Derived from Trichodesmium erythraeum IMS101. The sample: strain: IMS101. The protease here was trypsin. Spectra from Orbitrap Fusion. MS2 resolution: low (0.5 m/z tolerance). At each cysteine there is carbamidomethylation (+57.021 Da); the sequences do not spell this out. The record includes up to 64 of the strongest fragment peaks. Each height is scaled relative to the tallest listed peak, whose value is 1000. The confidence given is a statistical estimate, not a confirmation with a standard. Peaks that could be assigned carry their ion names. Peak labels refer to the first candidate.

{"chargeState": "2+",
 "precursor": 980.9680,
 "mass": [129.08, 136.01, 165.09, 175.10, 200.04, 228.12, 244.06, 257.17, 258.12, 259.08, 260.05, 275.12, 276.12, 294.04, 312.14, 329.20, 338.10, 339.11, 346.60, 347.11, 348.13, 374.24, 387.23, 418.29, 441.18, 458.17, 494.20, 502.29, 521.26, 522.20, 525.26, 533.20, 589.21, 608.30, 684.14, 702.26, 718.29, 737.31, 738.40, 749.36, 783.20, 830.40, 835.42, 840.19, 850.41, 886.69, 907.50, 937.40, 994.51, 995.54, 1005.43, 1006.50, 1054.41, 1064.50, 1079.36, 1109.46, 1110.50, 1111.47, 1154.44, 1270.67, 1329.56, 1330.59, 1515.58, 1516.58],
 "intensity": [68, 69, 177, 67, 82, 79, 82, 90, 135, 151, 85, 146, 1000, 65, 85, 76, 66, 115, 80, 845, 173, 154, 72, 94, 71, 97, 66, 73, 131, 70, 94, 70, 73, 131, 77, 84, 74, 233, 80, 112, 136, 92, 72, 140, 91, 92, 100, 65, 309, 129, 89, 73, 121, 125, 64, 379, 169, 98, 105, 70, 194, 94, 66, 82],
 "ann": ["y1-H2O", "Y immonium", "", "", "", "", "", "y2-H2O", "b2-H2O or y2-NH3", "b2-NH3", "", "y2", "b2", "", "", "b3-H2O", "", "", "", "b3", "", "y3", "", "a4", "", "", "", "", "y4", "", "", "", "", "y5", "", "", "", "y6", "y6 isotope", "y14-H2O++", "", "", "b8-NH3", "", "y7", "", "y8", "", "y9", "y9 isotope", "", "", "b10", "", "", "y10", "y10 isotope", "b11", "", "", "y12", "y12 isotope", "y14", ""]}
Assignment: FQAVGEGYN[Deamidated]SGLESFVQK
Confidence: 0.95
Chemical formula: C88H129N21O30; Monoisotopic mass: 1959.9214 Da; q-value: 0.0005; Protein match: Stress protein (Tery_5062, Q10UV8); Position in protein: 170-187; Species: Trichodesmium erythraeum; Order not shown by the fragments: F1-Q2, G5-E6, G7-Y8, Q17-K18